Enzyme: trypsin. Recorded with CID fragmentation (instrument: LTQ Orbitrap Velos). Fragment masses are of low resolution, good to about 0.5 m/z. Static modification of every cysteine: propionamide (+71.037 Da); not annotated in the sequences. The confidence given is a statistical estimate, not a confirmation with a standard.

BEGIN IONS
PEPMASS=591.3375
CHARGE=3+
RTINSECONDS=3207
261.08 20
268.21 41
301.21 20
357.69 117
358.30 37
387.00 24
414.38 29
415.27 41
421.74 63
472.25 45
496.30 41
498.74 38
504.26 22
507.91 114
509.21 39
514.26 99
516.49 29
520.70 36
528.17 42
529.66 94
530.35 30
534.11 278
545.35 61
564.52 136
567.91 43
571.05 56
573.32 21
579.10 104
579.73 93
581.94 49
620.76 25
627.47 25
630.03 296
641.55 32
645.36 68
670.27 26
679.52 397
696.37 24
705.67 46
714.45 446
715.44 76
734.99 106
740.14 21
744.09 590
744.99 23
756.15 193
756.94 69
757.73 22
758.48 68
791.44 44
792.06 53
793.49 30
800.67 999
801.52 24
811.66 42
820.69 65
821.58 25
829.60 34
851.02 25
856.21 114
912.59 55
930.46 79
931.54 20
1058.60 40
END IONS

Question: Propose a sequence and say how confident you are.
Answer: ATLEVMLATKPTEVIR
Est. probability: 0.99

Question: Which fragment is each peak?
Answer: b3-H2O (268.21), y6++ (357.69), y9++ (507.91), b5 (514.26), y4 (516.49), b10++ (529.66), y14+++ (534.11), y10++ (564.52), y11++ (630.03), b6 (645.36), y12++ (679.52), y6 (714.45), y6 iso1 (715.44), y13-H2O++ (734.99), y13++ (744.09), b7 (758.48), y14++ (800.67), b8 (829.60), y15++ (851.02), b9 (930.46), b9 iso1 (931.54), b10 (1058.60)

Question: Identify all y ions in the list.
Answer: y4, y6, y9, y10, y11, y12, y13, y14 and y15.

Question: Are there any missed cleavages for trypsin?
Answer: It has none.

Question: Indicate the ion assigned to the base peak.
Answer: The peak at m/z 800.67 is assigned to y14++, which represents the last 14 residues (LEVMLATKPTEVIR), charge 2+.

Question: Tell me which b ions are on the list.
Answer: b5, b6, b7, b8, b9 and b10.